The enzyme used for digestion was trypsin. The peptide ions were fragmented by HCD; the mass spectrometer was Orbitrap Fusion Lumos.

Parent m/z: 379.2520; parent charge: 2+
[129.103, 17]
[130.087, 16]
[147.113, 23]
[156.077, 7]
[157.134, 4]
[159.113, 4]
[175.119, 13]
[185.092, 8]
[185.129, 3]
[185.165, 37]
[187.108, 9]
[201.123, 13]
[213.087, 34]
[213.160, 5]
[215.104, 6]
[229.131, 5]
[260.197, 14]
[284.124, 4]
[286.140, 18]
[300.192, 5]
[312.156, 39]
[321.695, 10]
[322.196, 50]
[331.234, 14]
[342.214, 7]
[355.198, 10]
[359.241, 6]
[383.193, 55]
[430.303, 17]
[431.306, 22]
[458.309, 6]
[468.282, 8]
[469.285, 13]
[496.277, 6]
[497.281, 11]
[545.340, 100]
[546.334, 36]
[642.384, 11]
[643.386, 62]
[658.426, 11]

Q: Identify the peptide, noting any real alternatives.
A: VISVLAR [95%]

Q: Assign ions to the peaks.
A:
175.119	y1+
185.165	a2+
213.160	b2+
229.131	y2-NH3+
300.192	b3+
342.214	y3-NH3+
359.241	y3+
458.309	y4+
545.340	y5+
658.426	y6+
Likely also present: IPDVAIK, 2+, precursor 378.24. Ions: y1+ 147.113, y2+ 260.197, y3+ 331.234, y4+ 430.303, b5+ 496.277, y6+ 642.384